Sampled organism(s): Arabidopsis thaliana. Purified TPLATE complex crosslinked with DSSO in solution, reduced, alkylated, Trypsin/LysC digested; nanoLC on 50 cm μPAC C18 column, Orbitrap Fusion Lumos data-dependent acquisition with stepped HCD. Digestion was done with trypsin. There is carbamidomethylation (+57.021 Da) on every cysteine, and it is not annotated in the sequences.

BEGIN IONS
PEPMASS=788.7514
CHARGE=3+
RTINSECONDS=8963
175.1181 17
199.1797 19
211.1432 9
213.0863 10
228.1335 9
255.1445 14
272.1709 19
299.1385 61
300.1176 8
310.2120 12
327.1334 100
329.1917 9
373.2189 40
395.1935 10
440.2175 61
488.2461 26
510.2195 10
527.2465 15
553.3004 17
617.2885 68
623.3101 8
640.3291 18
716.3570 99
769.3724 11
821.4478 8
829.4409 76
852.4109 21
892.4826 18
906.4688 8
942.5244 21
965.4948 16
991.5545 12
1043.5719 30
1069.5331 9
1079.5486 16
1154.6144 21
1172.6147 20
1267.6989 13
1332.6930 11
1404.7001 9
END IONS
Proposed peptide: YYILPDSLNLETLLVEDTPR - 99%
Mods: none
Precursor mass error: +2.7 ppm
Intensity explained: 86%
Cleavages seen: 16 of 19
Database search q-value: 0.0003
Neutral mass: 2363.232 Da
Residues whose order the peaks leave open: P5-S7
Peaks accounted for: 175.1181 y(1); 272.1709 y(2); 373.2189 y(3); 488.2461 y(4); 617.2885 y(5); 716.3570 y(6); 829.4409 y(7); 942.5244 y(8); 1043.5719 y(9); 1172.6147 y(10); 906.4688 y(16)++; 327.1334 b(2); 440.2175 b(3); 553.3004 b(4); 852.4109 b(7); 965.4948 b(8); 1079.5486 b(9); 255.1445 y(2)-NH3; 1154.6144 y(10)-H2O; 1267.6989 y(11)-H2O; 1404.7001 b(12)-H2O; 299.1385 a(2); 211.1432 int LP; 213.0863 int PD; 228.1335 int LN; 300.1176 int PDS; 527.2465 int PDSLN; 640.3291 int PDSLNL